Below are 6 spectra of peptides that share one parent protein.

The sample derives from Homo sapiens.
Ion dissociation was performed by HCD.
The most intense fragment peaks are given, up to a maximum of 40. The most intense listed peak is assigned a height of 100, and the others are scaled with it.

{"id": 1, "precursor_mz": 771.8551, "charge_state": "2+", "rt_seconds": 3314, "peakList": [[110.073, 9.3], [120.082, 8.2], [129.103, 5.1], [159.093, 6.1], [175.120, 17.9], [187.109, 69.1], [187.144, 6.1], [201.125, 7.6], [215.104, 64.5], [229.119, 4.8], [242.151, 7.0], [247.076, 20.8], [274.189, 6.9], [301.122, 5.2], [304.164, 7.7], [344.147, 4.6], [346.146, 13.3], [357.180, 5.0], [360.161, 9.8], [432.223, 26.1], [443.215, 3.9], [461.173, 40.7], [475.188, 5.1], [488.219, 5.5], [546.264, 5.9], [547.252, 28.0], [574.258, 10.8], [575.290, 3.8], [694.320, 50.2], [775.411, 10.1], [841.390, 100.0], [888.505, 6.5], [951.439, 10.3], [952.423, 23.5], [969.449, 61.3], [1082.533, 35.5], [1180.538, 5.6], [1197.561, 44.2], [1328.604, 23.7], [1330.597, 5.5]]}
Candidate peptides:
1. DVMDLQFFDQER: firm, 99%
Interpreted peaks: 120.082 = Imm-F, 175.120 = y1, 187.109 = a2, 201.125 = DL-CO internal, 215.104 = b2, 229.119 = DL internal, 242.151 = LQ internal, 247.076 = MD internal, 304.164 = y2, 346.146 = b3, 357.180 = DLQ internal, 360.161 = MDL internal, 432.223 = y3, 461.173 = b4, 488.219 = MDLQ internal, 546.264 = a5, 547.252 = y4, 574.258 = b5, 694.320 = y5, 841.390 = y6, 951.439 = y7-H2O, 952.423 = y7-NH3, 969.449 = y7, 1082.533 = y8, 1180.538 = y9-NH3, 1197.561 = y9, 1328.604 = y10

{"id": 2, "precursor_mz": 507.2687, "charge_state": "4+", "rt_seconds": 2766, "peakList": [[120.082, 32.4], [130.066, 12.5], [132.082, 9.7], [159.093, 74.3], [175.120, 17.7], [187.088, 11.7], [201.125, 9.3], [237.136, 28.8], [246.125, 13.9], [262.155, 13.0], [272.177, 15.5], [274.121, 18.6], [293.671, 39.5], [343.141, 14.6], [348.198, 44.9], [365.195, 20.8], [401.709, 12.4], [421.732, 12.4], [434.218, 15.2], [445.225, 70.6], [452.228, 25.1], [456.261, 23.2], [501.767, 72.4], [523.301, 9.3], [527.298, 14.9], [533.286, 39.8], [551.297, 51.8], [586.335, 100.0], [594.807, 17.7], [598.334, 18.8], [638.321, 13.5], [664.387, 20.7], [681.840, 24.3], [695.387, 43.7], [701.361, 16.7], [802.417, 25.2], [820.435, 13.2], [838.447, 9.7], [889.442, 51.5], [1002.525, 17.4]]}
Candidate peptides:
1. VHQSVISSWLSTDPAKDR: firm, 99%
Interpreted peaks: 159.093 = Imm-W, 175.120 = y1, 201.125 = IS internal, 237.136 = b2, 246.125 = SW-CO internal, 274.121 = SW internal, 293.671 = y5²⁺, 365.195 = b3, 401.709 = y7²⁺, 434.218 = b4-H2O, 445.225 = y8²⁺, 452.228 = b4, 501.767 = y9²⁺, 523.301 = a5, 533.286 = b5-H2O, 551.297 = b5, 586.335 = y5, 594.807 = y10²⁺, 638.321 = y11²⁺, 664.387 = b6, 681.840 = y12²⁺, 701.361 = y6, 802.417 = y7, 820.435 = b8-H2O, 838.447 = b8, 889.442 = y8, 1002.525 = y9

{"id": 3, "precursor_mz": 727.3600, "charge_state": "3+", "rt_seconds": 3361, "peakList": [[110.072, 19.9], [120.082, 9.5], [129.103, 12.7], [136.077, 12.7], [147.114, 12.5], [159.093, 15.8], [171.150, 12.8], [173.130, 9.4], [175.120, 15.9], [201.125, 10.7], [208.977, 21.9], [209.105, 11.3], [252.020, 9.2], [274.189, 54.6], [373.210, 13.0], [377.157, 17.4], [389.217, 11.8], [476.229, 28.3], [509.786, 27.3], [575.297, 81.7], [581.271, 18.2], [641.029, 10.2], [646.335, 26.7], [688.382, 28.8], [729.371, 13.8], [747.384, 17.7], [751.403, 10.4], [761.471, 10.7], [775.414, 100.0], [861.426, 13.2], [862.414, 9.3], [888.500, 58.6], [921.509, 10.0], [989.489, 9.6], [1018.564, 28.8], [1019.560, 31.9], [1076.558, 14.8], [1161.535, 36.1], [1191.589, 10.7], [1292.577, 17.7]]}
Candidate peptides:
1. (-17.03)-QQHVVATGGQDGMLSIWDVR: firm, 99%
Interpreted peaks: 110.072 = Imm-H, 159.093 = Imm-W, 173.130 = LS-CO internal, 175.120 = y1, 201.125 = LS internal, 274.189 = y2, 377.157 = b3, 389.217 = y3, 476.229 = b4, 575.297 = b5, 581.271 = b12²⁺, 646.335 = b6, 688.382 = y5, 729.371 = b7-H2O, 747.384 = b7, 775.414 = y6, 861.426 = b9, 888.500 = y7, 989.489 = b10, 1076.558 = y9, 1161.535 = b12, 1191.589 = y10, 1292.577 = b13

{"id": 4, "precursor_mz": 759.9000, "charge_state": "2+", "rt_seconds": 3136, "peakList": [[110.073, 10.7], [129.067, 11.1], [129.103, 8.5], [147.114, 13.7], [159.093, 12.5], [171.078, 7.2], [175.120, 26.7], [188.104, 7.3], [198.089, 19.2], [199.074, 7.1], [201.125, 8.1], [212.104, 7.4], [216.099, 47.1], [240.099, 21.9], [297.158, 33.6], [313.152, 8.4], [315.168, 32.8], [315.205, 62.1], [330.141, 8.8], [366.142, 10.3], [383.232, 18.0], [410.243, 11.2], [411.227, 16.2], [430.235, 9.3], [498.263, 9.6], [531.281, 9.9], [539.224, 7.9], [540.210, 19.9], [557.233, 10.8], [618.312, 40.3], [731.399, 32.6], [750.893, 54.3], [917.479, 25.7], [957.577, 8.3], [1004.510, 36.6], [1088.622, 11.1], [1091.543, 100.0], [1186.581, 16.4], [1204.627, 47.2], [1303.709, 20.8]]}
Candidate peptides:
1. QSVISSWLSTDPAK: firm, 99%
Interpreted peaks: 129.103 = y1-H2O, 147.114 = y1, 159.093 = Imm-W, 188.104 = a2, 198.089 = b2-H2O, 199.074 = b2-NH3, 201.125 = y2-NH3, 216.099 = b2, 297.158 = b3-H2O, 315.168 = b3, 315.205 = y3, 410.243 = b4-H2O, 411.227 = b4-NH3, 430.235 = y4, 498.263 = b5-NH3, 531.281 = y5, 618.312 = y6, 731.399 = y7, 750.893 = p-H2O²⁺, 917.479 = y8, 1004.510 = y9, 1091.543 = y10, 1186.581 = b11-H2O, 1204.627 = y11, 1303.709 = y12

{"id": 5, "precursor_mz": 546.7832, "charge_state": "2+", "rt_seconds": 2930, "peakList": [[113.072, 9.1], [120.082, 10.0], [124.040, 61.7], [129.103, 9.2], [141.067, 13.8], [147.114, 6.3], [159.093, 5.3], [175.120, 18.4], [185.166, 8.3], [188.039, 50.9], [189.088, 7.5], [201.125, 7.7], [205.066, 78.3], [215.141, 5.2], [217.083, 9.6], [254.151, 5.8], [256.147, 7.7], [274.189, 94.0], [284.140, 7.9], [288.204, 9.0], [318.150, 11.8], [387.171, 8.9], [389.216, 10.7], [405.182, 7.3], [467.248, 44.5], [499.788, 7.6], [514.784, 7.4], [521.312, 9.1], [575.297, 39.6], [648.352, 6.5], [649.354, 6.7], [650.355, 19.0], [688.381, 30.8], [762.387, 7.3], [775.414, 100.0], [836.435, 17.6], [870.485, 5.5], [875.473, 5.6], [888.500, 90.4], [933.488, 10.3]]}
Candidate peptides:
1. GM(+15.99)LSIWDVR: firm, 99%
Interpreted peaks: 141.067 = b2-CH4SO, 159.093 = Imm-W, 175.120 = y1, 201.125 = LS internal, 205.066 = b2, 254.151 = b3-CH4SO, 274.189 = y2, 318.150 = b3, 387.171 = b4-H2O, 389.216 = y3, 405.182 = b4, 514.784 = p-CH4SO²⁺, 575.297 = y4, 688.381 = y5, 775.414 = y6, 870.485 = y7-H2O, 888.500 = y7

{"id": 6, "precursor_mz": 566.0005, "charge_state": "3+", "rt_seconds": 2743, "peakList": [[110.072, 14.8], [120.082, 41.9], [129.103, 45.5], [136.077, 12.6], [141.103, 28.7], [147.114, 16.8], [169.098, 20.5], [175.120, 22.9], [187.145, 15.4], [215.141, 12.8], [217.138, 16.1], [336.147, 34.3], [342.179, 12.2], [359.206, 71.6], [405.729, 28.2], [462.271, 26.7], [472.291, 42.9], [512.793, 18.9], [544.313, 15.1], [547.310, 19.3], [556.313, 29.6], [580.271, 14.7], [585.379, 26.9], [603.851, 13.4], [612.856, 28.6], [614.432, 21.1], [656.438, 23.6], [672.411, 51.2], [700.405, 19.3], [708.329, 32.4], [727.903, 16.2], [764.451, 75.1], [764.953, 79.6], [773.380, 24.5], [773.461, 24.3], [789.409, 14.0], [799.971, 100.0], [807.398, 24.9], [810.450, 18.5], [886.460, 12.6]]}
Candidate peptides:
1. PAKDRIEITSLLPSR: firm, 99%
Interpreted peaks: 141.103 = a2, 169.098 = b2, 175.120 = y1, 187.145 = IT-CO internal, 215.141 = IT internal, 342.179 = y3-NH3, 359.206 = y3, 405.729 = b7²⁺, 462.271 = b8²⁺, 472.291 = y4, 512.793 = b9²⁺, 547.310 = b10-H2O²⁺, 556.313 = b10²⁺, 585.379 = y5, 603.851 = b11-H2O²⁺, 612.856 = b11²⁺, 672.411 = y6, 700.405 = y12²⁺, 764.451 = y13²⁺, 764.953 = y13²⁺+i, 773.461 = y7, 799.971 = y14²⁺, 810.450 = b7

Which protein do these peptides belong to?
Nucleoporin Nup43 (NUP43, Q8NFH3).

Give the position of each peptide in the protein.
DVMDLQFFDQER (76-87), QQHVVATGGQDGMLSIWDVR (229-248), GMLSIWDVR (240-248), VHQSVISSWLSTDPAKDR (322-339), QSVISSWLSTDPAK (324-337), PAKDRIEITSLLPSR (335-349).

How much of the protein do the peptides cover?
Covered residues: 60/380 (16%).